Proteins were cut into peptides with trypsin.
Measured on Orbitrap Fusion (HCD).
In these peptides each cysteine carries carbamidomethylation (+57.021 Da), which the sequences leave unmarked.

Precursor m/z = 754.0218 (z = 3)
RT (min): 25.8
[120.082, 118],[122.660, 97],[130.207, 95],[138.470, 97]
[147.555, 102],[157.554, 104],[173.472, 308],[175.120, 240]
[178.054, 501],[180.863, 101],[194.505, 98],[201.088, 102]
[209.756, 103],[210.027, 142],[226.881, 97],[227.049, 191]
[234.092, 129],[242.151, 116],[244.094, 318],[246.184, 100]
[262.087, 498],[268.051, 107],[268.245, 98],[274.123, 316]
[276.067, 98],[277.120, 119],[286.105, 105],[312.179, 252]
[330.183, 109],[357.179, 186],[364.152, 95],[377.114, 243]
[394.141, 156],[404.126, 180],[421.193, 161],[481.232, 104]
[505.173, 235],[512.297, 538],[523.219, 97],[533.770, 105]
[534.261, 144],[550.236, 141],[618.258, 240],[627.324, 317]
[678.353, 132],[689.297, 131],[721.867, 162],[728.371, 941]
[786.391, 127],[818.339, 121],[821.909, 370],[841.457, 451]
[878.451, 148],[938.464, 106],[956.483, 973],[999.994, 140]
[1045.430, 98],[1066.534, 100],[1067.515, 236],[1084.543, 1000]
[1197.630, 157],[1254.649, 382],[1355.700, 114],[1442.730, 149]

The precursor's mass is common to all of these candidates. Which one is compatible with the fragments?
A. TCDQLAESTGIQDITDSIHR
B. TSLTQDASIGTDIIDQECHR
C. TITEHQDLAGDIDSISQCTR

Choose A, TCDQLAESTGIQDITDSIHR. Matched b and y ions stand at 24 for A, 2 for B and 4 for C.

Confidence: high
Peak assignments: 175.120 (y1) | 312.179 (y2) | 512.297 (y4) | 627.324 (y5) | 728.371 (y6) | 841.457 (y7) | 956.483 (y8) | 1084.543 (y9) | 1197.630 (y10) | 1254.649 (y11) | 1355.700 (y12) | 678.353 (y12++) | 1442.730 (y13) | 721.867 (y13++) | 786.391 (y14++) | 821.909 (y15++) | 878.451 (y16++) | 999.994 (y18++) | 262.087 (b2) | 377.114 (b3) | 505.173 (b4) | 618.258 (b5) | 689.297 (b6) | 818.339 (b7) | 1066.534 (y9-H2O) | 1067.515 (y9-NH3) | 533.770 (y9-H2O++) | 534.261 (y9-NH3++) | 1045.430 (b10-H2O) | 234.092 (a2) | 201.088 (internal AE) | 242.151 (internal QL) | 244.094 (internal DQ) | 276.067 (internal CD) | 357.179 (internal DQL) | 404.126 (internal CDQ)